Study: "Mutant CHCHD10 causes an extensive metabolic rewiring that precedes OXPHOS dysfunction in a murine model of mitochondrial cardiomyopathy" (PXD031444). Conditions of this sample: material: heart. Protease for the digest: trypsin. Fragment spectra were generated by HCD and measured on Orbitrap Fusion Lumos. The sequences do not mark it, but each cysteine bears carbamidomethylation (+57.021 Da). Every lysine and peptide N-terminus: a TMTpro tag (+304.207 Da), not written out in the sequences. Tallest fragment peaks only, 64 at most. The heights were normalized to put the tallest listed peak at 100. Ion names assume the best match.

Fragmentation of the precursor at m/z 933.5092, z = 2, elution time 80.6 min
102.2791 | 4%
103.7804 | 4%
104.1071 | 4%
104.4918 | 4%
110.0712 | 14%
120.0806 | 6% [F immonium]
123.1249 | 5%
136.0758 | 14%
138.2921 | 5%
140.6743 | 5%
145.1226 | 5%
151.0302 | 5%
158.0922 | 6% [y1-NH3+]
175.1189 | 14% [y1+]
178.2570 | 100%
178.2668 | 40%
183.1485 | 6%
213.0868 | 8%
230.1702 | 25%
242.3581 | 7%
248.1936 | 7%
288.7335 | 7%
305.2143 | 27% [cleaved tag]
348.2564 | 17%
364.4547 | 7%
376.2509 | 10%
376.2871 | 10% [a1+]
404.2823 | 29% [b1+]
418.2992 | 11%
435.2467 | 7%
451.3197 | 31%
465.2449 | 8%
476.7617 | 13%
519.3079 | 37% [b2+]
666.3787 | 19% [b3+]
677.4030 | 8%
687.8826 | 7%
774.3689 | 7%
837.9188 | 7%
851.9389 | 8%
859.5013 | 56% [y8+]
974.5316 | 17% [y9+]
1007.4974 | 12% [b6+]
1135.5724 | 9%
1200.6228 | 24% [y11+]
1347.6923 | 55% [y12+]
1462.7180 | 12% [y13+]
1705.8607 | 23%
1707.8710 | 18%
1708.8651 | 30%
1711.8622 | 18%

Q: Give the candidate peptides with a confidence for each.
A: VDFPQ[+0.9840]DQLATLTGR, probable, 90%

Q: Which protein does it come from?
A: Malate dehydrogenase, mitochondrial (Mdh2, P08249), residues 216 to 229.

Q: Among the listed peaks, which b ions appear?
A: b1, b2, b3 and b6.

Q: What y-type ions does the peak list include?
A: y1, y8, y9, y11, y12 and y13.